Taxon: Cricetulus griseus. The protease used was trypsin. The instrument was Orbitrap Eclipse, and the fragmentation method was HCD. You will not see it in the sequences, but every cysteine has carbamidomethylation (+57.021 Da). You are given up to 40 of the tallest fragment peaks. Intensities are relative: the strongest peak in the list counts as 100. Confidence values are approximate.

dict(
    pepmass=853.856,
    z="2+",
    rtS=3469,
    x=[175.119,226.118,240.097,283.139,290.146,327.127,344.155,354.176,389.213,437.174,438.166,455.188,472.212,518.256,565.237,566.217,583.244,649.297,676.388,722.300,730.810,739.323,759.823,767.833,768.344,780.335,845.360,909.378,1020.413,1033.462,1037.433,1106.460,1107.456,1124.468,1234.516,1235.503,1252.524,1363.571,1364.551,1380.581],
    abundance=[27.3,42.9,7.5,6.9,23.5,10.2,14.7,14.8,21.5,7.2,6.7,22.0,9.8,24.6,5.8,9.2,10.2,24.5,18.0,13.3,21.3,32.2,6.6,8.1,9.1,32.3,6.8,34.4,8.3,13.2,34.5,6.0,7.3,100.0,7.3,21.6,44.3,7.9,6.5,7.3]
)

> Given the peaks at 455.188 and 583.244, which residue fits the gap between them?
The step is 128.056; glutamine (Q) has residue mass 128.059 and matches it.

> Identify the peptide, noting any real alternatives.
DGGPQQSQEMMEVDR
Conf.: confident, 99%

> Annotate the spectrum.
{"y9": 1124.47, "y10": 1252.52, "int PQ": 226.12, "y8": 1037.43, "y7": 909.38, "y6": 780.34, "y12 2+": 739.32, "y1": 175.12, "y4": 518.26, "y5": 649.30, "y2": 290.15, "b5": 455.19, "y10-NH3": 1235.50, "y3": 389.21, "y12-NH3 2+": 730.81, "int PQQ": 354.18, "int QQS": 344.16, "b4": 327.13, "b6": 583.24, "int QQSQ": 472.21, "b6-NH3": 566.22, "y8-NH3": 1020.41, "y13 2+": 767.83, "y11-NH3": 1363.57, "y10-H2O": 1234.52, "y11": 1380.58, "y9-H2O M+1": 1107.46, "b5-H2O": 437.17, "int GPQ": 283.14, "b5-NH3": 438.17, "y9-H2O": 1106.46, "b6-H2O": 565.24}

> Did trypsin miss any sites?
No.